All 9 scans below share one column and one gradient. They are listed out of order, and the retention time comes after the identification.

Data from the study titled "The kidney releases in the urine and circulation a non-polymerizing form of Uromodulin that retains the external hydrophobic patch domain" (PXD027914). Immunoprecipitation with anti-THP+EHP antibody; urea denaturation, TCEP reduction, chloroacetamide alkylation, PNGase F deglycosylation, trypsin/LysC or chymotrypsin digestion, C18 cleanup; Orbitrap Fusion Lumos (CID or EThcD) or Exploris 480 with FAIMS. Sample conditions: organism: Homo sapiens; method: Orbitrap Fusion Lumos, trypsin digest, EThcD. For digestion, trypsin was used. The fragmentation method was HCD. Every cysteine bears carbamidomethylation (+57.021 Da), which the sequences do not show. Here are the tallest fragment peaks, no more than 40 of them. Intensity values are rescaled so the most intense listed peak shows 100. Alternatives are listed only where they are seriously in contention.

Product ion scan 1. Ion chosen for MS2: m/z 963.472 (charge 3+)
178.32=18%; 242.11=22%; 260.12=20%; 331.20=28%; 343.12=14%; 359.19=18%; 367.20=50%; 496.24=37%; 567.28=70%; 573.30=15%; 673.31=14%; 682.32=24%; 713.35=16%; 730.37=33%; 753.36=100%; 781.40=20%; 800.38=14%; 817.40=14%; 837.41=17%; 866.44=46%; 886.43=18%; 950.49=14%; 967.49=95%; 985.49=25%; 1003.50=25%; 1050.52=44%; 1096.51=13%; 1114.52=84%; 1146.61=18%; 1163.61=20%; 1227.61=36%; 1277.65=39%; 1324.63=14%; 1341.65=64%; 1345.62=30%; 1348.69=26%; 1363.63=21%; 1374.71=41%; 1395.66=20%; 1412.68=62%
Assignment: TTGVSGNLSSVGSDTLANLM[Oxidation]TLWAEGYK
Est. probability: 99%
Assignments: 367.20: y3 | 496.24: y4 | 567.28: y5 | 753.36: y6 | 866.44: y7 | 967.49: y8 | 1114.52: y9 | 1227.61: y10 | 1341.65: y11 | 1412.68: y12 | 260.12: b3 | 359.19: b4 | 730.37: b8 | 817.40: b9 | 1003.50: b11 | 1363.63: b15 | 1050.52: y9-CH4SO | 1096.51: y9-H2O | 1163.61: y10-CH4SO | 1277.65: y11-CH4SO | 1324.63: y11-NH3 | 1348.69: y12-CH4SO | 1395.66: y12-NH3 | 242.11: b3-H2O | 713.35: b8-NH3 | 800.38: b9-NH3 | 886.43: b10-H2O | 985.49: b11-H2O | 1345.62: b15-H2O | 331.20: a4
Eluted at 164.8 min

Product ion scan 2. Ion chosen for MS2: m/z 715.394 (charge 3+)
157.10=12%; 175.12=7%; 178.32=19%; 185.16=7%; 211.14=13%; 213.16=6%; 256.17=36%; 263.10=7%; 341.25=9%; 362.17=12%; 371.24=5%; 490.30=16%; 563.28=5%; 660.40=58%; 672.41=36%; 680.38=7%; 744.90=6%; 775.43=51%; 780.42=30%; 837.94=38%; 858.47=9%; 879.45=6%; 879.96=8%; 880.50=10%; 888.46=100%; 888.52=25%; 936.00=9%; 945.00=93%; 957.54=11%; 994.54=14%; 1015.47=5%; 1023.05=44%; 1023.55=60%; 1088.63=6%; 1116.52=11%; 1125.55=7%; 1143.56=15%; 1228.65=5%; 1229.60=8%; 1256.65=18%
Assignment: VGVLTDAERDSIIDGLTTIR
Est. probability: 99%
Assignments: 175.12: y1 | 490.30: y4 | 660.40: y6 | 775.43: y7 | 888.52: y8 | 1088.63: y10 | 680.38: y12++ | 744.90: y13++ | 780.42: y14++ | 837.94: y15++ | 888.46: y16++ | 945.00: y17++ | 994.54: y18++ | 1023.05: y19++ | 157.10: b2 | 256.17: b3 | 1143.56: b11 | 1256.65: b12 | 371.24: y3-H2O | 879.45: y16-H2O++ | 936.00: y17-H2O++ | 1125.55: b11-H2O | 563.28: b11-H2O++ | 1228.65: a12 | 185.16: internal-VL-CO | 213.16: internal-VL | 879.96: y16-H2O++ M+1 | 1023.55: y19++ M+1
Eluted at 126.1 min

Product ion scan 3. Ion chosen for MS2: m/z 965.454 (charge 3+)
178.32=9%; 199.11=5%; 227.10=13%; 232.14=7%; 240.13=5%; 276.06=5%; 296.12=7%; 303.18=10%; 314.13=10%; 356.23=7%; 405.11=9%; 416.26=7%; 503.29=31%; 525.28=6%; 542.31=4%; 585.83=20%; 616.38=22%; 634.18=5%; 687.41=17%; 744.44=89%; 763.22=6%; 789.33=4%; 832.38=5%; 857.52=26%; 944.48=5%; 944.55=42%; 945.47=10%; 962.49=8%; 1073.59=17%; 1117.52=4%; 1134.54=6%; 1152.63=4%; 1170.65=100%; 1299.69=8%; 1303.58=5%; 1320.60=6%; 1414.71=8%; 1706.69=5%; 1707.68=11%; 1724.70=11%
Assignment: QKVWCFLGDGECDEPESLGAISLAGR
Est. probability: 99%
Assignments: 232.14: y2 | 303.18: y3 | 416.26: y4 | 503.29: y5 | 616.38: y6 | 687.41: y7 | 744.44: y8 | 857.52: y9 | 944.55: y10 | 1073.59: y11 | 1170.65: y12 | 585.83: y12++ | 1299.69: y13 | 1414.71: y14 | 356.23: b3 | 542.31: b4 | 962.49: b7 | 1134.54: b9 | 1320.60: b11 | 1724.70: b14 | 1152.63: y12-H2O | 240.13: b2-NH3 | 525.28: b4-NH3 | 832.38: b6-NH3 | 944.48: b7-H2O | 945.47: b7-NH3 | 1117.52: b9-NH3 | 1303.58: b11-NH3 | 789.33: b13-H2O++ | 1706.69: b14-H2O | 1707.68: b14-NH3 | 199.11: internal-EP-CO | 227.10: internal-EP | 276.06: internal-CD | 296.12: internal-PES-H2O | 314.13: internal-PES | 405.11: internal-ECD
Eluted at 131.6 min

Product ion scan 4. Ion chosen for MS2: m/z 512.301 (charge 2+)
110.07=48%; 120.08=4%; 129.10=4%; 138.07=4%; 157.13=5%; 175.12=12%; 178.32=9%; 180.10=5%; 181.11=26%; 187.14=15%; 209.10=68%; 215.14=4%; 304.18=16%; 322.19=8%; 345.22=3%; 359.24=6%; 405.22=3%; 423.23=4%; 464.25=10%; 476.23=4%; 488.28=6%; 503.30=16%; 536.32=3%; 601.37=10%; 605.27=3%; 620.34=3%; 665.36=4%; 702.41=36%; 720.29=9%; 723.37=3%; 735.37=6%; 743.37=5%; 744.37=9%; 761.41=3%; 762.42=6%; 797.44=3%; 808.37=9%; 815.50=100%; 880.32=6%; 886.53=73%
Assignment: HALTLELAR
Est. probability: 99%
Assignments: 175.12: y1 | 359.24: y3 | 488.28: y4 | 601.37: y5 | 702.41: y6 | 815.50: y7 | 886.53: y8 | 209.10: b2 | 322.19: b3 | 423.23: b4 | 536.32: b5 | 665.36: b6 | 304.18: b3-H2O | 405.22: b4-H2O | 181.11: a2 | 503.30: precursor-H2O++ | 187.14: internal-LT-CO | 215.14: internal-LT | 110.07: immonium H
Eluted at 40.9 min

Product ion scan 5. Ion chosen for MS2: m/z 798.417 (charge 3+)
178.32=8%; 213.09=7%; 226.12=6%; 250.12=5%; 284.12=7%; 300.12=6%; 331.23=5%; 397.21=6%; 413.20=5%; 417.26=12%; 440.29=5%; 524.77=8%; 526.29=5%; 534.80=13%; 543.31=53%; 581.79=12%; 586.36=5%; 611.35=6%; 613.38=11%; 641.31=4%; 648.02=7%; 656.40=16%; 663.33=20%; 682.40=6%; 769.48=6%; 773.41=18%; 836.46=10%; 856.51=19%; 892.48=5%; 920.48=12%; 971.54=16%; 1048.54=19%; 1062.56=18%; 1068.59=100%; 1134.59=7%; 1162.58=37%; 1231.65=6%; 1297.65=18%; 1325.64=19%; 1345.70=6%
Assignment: FLRPVCFQNYPDSLLPDALK
Est. probability: 99%
Assignments: 331.23: y3 | 543.31: y5 | 656.40: y6 | 769.48: y7 | 856.51: y8 | 971.54: y9 | 1068.59: y10 | 534.80: y10++ | 1231.65: y11 | 1345.70: y12 | 417.26: b3 | 613.38: b5 | 773.41: b6 | 920.48: b7 | 1048.54: b8 | 524.77: b8++ | 1162.58: b9 | 581.79: b9++ | 1325.64: b10 | 663.33: b10++ | 526.29: y5-NH3 | 892.48: a7 | 1134.59: a9 | 1297.65: a10 | 213.09: internal-PD | 284.12: internal-PDA | 300.12: internal-PDS | 397.21: internal-LPDA | 413.20: internal-PDSL
Eluted at 132.3 min

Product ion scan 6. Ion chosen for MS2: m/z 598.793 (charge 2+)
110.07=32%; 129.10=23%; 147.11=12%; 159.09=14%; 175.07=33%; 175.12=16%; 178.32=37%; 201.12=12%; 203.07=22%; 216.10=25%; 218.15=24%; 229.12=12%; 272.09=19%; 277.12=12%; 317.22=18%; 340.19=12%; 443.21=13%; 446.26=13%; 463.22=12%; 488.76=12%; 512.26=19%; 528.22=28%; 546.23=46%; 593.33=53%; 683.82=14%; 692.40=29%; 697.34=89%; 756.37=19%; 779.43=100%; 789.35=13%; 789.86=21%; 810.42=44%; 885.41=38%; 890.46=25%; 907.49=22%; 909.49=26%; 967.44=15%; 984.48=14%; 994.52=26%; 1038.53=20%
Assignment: DSSQSVFEVAK
Est. probability: 99%
Assignments: 147.11: y1 | 218.15: y2 | 317.22: y3 | 446.26: y4 | 593.33: y5 | 692.40: y6 | 779.43: y7 | 907.49: y8 | 994.52: y9 | 203.07: b2 | 129.10: y1-H2O | 201.12: y2-NH3 | 890.46: y8-NH3 | 488.76: y9-H2O++ | 272.09: b3-H2O | 175.07: a2 | 216.10: internal-SQ | 229.12: internal-EV | 277.12: internal-FE | 463.22: internal-SVFE
Eluted at 53.6 min

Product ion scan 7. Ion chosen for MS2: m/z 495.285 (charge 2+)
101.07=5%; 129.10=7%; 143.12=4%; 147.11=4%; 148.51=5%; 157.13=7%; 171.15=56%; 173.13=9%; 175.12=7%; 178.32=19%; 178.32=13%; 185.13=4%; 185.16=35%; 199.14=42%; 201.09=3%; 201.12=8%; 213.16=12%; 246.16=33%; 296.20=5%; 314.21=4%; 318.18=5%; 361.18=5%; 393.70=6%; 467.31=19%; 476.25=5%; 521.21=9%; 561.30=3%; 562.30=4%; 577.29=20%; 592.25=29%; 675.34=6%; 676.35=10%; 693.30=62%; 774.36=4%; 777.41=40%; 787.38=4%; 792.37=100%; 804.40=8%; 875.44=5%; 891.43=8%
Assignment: VITVTGTNGK
Est. probability: 99%
Assignments: 147.11: y1 | 318.18: y3 | 476.25: y5 | 577.29: y6 | 777.41: y8 | 213.16: b2 | 314.21: b3 | 129.10: y1-H2O | 296.20: b3-H2O | 185.16: a2
Likely interfering peptide: VVVTACDAR (2+), giving 175.12: y1 | 199.14: b2 | 246.16: y2 | 361.18: y3 | 521.21: y4 | 592.25: y5 | 693.30: y6 | 792.37: y7 | 891.43: y8
Eluted at 15.6 min

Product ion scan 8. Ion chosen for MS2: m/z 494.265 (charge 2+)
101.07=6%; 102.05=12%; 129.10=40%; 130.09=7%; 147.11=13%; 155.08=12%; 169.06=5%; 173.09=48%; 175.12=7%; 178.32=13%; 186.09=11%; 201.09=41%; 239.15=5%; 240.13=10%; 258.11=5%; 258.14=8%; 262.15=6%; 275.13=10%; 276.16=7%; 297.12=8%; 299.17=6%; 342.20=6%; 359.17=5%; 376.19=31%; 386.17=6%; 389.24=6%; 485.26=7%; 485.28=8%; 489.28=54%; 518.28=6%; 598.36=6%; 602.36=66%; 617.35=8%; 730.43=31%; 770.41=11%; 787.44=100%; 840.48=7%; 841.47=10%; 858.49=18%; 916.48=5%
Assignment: AEGQLINSR
Est. probability: 99%
Assignments: 175.12: y1 | 262.15: y2 | 376.19: y3 | 489.28: y4 | 602.36: y5 | 787.44: y7 | 916.48: y8 | 201.09: b2 | 258.11: b3 | 386.17: b4 | 359.17: y3-NH3 | 770.41: y7-NH3 | 173.09: a2 | 485.26: precursor-H2O++ | 186.09: internal-GQ | 299.17: internal-GQL | 101.07: immonium Q | 102.05: immonium E
Eluted at 15.2 min

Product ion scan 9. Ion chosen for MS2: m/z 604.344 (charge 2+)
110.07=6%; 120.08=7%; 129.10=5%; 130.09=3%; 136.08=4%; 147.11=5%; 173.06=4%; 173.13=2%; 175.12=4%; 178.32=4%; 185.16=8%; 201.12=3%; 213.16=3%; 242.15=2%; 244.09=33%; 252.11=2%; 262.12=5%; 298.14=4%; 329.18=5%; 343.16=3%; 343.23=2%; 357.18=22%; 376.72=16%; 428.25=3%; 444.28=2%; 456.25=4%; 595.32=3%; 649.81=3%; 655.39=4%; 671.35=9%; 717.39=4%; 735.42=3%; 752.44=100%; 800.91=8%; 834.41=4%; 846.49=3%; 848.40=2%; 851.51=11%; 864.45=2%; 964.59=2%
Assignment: DGALVPPANVVR
Est. probability: 99%
Assignments: 175.12: y1 | 655.39: y6 | 752.44: y7 | 376.72: y7++ | 851.51: y8 | 964.59: y9 | 173.06: b2 | 244.09: b3 | 357.18: b4 | 456.25: b5 | 735.42: y7-NH3 | 329.18: a4 | 428.25: a5 | 185.16: internal-LV-CO | 213.16: internal-LV | 242.15: internal-GAL
Eluted at 66.9 min